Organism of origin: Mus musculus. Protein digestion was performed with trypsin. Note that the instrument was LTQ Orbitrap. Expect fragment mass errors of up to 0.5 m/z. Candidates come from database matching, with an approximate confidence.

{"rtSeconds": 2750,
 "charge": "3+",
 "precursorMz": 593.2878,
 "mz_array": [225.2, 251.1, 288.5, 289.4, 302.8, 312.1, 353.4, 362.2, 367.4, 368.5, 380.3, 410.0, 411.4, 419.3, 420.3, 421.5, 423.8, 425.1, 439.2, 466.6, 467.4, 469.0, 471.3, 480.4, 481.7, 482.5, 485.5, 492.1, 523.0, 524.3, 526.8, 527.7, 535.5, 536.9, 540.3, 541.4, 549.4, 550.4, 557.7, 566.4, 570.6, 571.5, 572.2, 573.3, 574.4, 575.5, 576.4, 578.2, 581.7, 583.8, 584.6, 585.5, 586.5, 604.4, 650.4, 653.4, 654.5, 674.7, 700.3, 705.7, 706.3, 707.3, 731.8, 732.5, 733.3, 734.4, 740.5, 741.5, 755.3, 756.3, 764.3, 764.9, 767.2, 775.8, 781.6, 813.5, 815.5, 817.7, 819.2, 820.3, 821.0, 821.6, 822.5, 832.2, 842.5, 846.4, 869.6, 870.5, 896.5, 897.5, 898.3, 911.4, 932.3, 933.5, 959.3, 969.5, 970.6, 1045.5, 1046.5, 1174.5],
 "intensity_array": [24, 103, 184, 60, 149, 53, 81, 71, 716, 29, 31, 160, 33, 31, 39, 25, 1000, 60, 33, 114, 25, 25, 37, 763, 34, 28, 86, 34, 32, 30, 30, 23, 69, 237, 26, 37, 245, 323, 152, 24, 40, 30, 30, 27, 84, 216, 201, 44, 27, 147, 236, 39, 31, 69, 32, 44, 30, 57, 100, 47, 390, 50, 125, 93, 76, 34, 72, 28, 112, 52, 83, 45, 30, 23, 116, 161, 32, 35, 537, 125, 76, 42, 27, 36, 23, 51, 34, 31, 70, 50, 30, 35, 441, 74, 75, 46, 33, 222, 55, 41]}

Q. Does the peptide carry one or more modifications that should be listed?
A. Yes. Present: carbamidomethylation on C11 and a heavy SILAC label on K14.

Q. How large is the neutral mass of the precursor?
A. 1776.842 Da, where the mass equals 3 times (m/z − 1.00728).

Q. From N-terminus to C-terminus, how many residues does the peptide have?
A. It has 14 residues.

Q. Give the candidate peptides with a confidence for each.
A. HLESHELLLDC[Carbamidomethyl]YDK[Label:13C(6)]
Confidence: 99%

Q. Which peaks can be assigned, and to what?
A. {"y5": 706.3, "y6": 819.2, "y7": 932.3, "y7++": 466.6, "y8": 1045.5, "y9": 1174.5, "y11++": 700.3, "y12++": 764.3, "b2": 251.1, "b3": 380.3, "b5": 604.4, "b5++": 302.8, "b6++": 367.4, "b7": 846.4, "b7++": 423.8, "b8++": 480.4, "b9++": 536.9, "b13++": 813.5, "y5 isotope": 707.3, "y6 isotope": 820.3, "y7 isotope": 933.5, "y8 isotope": 1046.5}

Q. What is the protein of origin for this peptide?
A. WASH complex subunit 4 (Washc4, Q3UMB9), residues 649 to 662.